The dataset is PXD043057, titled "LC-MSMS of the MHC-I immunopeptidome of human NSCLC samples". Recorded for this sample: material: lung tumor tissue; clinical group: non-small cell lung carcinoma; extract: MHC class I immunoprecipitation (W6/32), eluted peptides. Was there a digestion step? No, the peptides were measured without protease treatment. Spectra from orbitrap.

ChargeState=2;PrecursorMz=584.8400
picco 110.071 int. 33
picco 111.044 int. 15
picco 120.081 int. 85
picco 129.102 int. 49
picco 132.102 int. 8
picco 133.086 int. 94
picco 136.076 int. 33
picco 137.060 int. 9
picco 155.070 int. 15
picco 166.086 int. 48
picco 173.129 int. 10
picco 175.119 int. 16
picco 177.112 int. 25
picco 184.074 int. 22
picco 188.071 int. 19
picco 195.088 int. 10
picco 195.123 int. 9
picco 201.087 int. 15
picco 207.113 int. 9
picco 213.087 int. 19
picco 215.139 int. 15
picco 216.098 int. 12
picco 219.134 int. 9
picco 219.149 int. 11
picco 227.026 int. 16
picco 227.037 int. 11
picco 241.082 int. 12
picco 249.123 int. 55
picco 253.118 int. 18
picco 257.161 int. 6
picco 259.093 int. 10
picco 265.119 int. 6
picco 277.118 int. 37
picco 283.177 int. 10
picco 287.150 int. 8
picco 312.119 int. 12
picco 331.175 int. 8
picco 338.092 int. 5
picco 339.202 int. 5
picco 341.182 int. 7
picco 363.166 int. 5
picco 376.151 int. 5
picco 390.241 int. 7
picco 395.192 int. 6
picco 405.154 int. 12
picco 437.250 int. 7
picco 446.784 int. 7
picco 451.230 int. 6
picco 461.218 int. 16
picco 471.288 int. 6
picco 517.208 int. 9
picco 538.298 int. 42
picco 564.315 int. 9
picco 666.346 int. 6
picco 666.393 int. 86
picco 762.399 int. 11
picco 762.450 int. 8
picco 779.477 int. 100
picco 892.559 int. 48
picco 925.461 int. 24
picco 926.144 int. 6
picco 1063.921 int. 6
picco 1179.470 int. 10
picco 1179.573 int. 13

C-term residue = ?
Arginine (R).

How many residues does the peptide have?
9 amino acid residues.

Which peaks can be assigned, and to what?
120.081 is immonium F | 136.076 is immonium Y | 175.119 is y1 | 249.123 is a2 | 257.161 is y2-NH3 | 265.119 is internal TY | 277.118 is b2 | 390.241 is y6^2 | 437.250 is y3 | 446.784 is y7^2 | 538.298 is y4 | 666.393 is y5 | 762.450 is y6-NH3 | 779.477 is y6 | 892.559 is y7

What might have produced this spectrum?
1) EFILKTYVR | firm

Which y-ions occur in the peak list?
y1, y3, y4, y5, y6 and y7.

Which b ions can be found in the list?
b2.